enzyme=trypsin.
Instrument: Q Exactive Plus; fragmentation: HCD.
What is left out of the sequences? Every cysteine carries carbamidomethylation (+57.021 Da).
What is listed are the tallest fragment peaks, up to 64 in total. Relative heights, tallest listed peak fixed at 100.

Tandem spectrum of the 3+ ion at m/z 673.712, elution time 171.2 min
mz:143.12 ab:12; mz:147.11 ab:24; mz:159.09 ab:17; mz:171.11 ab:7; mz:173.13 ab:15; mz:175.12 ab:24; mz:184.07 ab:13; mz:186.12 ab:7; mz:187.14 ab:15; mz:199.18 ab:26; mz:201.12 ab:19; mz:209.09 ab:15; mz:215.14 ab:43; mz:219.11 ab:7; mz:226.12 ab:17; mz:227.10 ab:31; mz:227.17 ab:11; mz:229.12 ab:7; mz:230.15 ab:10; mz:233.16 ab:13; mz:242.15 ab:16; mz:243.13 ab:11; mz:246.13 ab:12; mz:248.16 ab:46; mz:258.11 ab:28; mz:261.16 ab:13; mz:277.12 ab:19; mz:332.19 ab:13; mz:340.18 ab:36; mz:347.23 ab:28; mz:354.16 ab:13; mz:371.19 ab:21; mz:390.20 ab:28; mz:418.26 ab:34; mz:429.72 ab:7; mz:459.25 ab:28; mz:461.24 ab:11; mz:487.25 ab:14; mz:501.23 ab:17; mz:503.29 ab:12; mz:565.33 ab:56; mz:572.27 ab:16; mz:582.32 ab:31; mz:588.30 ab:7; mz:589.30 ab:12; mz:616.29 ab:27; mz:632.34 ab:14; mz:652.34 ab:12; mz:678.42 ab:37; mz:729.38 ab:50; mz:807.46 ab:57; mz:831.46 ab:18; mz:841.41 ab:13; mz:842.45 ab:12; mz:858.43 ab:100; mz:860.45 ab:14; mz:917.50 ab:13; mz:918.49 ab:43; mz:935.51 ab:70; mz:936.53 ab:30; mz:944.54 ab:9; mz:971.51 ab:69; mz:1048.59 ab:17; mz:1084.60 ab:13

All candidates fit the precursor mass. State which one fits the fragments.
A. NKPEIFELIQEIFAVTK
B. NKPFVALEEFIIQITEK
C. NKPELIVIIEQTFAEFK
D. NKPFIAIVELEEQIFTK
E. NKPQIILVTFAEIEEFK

Answer: A, NKPEIFELIQEIFAVTK. The number of matched b and y ions is 15 for A, 2 for B, 2 for C, 2 for D and 1 for E.

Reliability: 99%
Fragment matches: [(143.12, "AV-28 internal"), (147.11, "y1"), (171.11, "AV internal"), (199.18, "LI-28 internal"), (201.12, "y4-17^2"), (209.09, "PE-18 internal"), (215.14, "EI-28 internal"), (219.11, "FA internal"), (226.12, "b2-17"), (227.10, "PE internal"), (227.17, "LI internal"), (230.15, "y2-18"), (233.16, "IF-28 internal"), (242.15, "IQ internal"), (243.13, "EI internal"), (248.16, "y2"), (258.11, "QE internal"), (261.16, "IF internal"), (277.12, "FE internal"), (332.19, "IFA internal"), (340.18, "PEI internal"), (347.23, "y3"), (371.19, "IQE internal"), (390.20, "EIF internal"), (418.26, "y4"), (429.72, "b7^2"), (459.25, "y8-18^2"), (461.24, "EIFA internal"), (487.25, "PEIF internal"), (565.33, "y5"), (582.32, "b5"), (616.29, "PEIFE internal"), (678.42, "y6"), (729.38, "b6"), (807.46, "y7"), (831.46, "y14-18^2"), (841.41, "b7-17"), (858.43, "b7"), (917.50, "y8-18"), (918.49, "y8-17"), (935.51, "y8"), (971.51, "b8"), (1048.59, "y9"), (1084.60, "b9")]